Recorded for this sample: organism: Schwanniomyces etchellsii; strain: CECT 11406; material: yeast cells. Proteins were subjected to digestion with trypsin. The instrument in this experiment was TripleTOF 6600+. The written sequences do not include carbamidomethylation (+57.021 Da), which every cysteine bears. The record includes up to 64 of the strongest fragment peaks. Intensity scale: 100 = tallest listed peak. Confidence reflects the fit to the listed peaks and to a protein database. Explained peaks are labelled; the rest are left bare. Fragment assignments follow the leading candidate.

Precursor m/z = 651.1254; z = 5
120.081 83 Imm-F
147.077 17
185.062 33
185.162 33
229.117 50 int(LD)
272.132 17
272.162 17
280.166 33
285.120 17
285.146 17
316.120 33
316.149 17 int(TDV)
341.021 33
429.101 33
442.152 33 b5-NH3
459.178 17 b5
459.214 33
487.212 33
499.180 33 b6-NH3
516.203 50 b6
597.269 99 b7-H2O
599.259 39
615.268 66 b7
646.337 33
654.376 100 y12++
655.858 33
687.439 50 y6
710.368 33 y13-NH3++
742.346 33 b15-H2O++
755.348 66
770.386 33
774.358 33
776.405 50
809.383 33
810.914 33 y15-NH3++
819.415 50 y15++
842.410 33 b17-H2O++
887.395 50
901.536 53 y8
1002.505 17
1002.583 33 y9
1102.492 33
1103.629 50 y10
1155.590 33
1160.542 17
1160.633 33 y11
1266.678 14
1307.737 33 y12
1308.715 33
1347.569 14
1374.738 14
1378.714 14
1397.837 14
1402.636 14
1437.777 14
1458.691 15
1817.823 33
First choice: QGGSEGVLDEASKNELSNEFGTTDVDAIIKK - 90%
Mods: none | Formula: C137H223N37O54 | Calculated monoisotopic mass: 3250.5841 Da | Matched intensity: 50% | Bond coverage: 10 of 30 | Precursor neutral mass: 3250.591 Da